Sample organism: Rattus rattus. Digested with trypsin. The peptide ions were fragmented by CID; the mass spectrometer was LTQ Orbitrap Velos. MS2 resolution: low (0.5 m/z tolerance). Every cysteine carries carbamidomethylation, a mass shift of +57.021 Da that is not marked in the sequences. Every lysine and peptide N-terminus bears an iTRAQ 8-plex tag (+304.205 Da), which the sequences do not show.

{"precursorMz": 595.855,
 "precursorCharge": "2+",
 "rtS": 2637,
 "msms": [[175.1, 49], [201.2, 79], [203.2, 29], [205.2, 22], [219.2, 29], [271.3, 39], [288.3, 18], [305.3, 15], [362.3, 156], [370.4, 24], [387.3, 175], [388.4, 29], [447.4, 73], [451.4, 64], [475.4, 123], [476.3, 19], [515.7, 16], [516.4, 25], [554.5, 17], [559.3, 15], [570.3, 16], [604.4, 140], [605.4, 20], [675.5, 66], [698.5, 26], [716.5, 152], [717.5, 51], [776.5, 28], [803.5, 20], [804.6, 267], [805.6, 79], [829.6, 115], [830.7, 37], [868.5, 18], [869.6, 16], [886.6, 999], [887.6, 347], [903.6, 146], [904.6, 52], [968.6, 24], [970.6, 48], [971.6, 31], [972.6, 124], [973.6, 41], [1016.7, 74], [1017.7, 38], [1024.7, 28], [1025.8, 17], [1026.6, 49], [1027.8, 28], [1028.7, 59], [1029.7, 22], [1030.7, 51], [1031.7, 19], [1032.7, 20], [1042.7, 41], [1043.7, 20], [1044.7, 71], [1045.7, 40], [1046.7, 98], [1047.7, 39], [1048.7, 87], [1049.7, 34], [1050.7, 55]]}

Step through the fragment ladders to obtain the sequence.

The 2+ precursor at m/z 595.855 corresponds to a neutral mass of 1189.695 Da.

The y series is read from the C-terminus and starts from water plus a proton (19.018):
y1 175.1: +156.1 = R
y2 288.3: +113.2 = L/I
y3 387.3: +99.0 = V
y4 516.4: +129.1 = E
y6 716.5: +200.1 = a mass that would fit A + E, or L/I + S, or T + V
y7 829.6: +113.1 = L/I
Remainder from the last y ion to MH+: 361.1 = G with the terminal +304.21

b ions: N-terminus first, starting mass one proton (1.007):
b1 362.3: +361.3 = G with the terminal +304.21
b2 475.4: +113.1 = L/I
b3 604.4: +129.0 = E
b4 675.5: +71.1 = A
b5 804.6: +129.1 = E
b6 903.6: +99.0 = V
b7 1016.7: +113.1 = L/I
Beyond the last b ion, up to the whole peptide (MH+, less water): 156.0 = R

The peptide in the match is GLEAEVLR, at 1189.697 Da by calculation. The steps do not tell L from I, so the letters chosen there are not shown by the ladders.

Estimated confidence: 99%
Peak assignments: 175.1 (y1+), 271.3 (y2-NH3+), 288.3 (y2+), 362.3 (b1+), 370.4 (y3-NH3+), 387.3 (y3+), 388.4 (y3+ isotope), 447.4 (a2+), 475.4 (b2+), 476.3 (b2+ isotope), 516.4 (y4+), 604.4 (b3+), 605.4 (b3+ isotope), 675.5 (b4+), 698.5 (y6-H2O+), 716.5 (y6+), 717.5 (y6+ isotope), 776.5 (a5+), 804.6 (b5+), 805.6 (b5+ isotope), 829.6 (y7+), 830.7 (y7+ isotope), 903.6 (b6+), 904.6 (b6+ isotope), 1016.7 (b7+), 1017.7 (b7+ isotope)